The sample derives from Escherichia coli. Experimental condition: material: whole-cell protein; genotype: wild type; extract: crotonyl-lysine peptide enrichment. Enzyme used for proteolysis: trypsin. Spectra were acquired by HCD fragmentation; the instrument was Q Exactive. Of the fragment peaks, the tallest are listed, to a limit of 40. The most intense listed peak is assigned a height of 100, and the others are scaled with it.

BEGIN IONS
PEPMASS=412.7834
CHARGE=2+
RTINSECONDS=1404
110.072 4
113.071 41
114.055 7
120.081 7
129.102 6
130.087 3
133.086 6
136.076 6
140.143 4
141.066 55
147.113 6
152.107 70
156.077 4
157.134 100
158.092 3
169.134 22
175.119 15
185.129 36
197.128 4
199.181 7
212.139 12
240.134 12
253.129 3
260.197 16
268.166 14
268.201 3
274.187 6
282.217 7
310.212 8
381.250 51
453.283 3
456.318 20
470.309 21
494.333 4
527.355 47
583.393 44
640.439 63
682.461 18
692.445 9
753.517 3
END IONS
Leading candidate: ALLAK[Crotonyl]LK 0.99
Mods: crotonylation on K5
Calculated mass: 823.5531 Da
Precursor mass error: -1.1 ppm
Cleavages seen: 6 of 6
Species: Escherichia coli
Matched peaks:
129.102 → y1-18
130.087 → y1-17
147.113 → y1
157.134 → a2
185.129 → b2
260.197 → y2
274.187 → b5-18(2+)
381.250 → int. LAK[Crotonyl]
456.318 → y3
494.333 → int. LLAK[Crotonyl]
527.355 → y4
640.439 → y5
753.517 → y6